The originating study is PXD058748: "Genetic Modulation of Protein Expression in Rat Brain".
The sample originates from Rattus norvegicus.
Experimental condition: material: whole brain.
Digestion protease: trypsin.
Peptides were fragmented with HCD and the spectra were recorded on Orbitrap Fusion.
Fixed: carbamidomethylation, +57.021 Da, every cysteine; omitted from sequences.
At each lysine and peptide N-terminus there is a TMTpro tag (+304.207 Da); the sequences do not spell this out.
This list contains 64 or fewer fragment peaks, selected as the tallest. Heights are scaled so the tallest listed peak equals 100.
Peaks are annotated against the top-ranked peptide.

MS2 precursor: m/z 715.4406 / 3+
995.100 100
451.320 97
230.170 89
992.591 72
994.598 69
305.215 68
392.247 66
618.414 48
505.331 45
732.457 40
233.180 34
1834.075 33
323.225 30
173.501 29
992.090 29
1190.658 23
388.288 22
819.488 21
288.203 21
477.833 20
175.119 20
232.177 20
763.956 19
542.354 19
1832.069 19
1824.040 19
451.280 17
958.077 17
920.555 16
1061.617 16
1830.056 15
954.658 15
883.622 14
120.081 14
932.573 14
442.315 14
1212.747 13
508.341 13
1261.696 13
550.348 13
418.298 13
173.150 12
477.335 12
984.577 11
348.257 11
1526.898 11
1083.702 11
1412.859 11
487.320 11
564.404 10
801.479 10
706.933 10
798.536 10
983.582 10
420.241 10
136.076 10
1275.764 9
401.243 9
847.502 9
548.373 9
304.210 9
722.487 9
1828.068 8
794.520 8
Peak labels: 451.320 -> y1 +K, 883.622 -> y2 +K, 442.315 -> y2 2+, 954.658 -> y3 +A, 477.833 -> y3 2+, 1083.702 -> y4 +E, 542.354 -> y4 2+, 1212.747 -> y5 +E, 1412.859 -> y7 +SL, 706.933 -> y7 2+, 1526.898 -> y8 +N, 763.956 -> y8 2+, 392.247 -> b1 +S, 505.331 -> b2 +L, 618.414 -> b3 +L, 732.457 -> b4 +N, 819.488 -> b5 +S, 932.573 -> b6 +L, 1061.617 -> b7 +E, 1190.658 -> b8 +E, 1261.696 -> b9 +A, 847.502 -> b10 2+ +K, 487.320 -> b2-H2O, 801.479 -> b5-H2O, 477.335 -> a2, 305.215 -> whole tag
Peptide call: SLLNSLEEAKK
How sure: 99%
PTMs: only the fixed ones | Explained intensity: 43% | Bonds covered: 10 of 10 | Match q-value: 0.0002 | Protein match: Clusterin (Clu, P05371) | Protein's organism: Rattus norvegicus | Order not shown by the fragments: none